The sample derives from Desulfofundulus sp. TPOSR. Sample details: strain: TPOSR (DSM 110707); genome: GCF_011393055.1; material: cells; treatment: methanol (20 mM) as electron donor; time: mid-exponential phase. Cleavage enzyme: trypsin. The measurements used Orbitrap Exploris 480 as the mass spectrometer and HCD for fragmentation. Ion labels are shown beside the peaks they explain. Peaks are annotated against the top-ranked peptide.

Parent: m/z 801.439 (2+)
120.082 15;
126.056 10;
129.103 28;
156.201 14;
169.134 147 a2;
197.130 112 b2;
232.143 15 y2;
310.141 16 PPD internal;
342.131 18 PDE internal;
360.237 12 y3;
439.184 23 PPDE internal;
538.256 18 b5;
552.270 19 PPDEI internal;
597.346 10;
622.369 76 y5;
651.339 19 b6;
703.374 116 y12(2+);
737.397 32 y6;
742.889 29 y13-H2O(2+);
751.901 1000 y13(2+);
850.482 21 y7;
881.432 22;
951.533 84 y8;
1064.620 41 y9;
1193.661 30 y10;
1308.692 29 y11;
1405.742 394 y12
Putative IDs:
  VPPDEITLDYVKGR [good]
PTMs: none; Bond coverage: 11 of 13; Protein: 3-isopropylmalate dehydratase large subunit (leuC, A0A1M6E590); Neutral mass: 1600.863 Da; Termini: one end was not made by the enzyme; Order not fixed by the main ion series: Y10-V11, G13-R14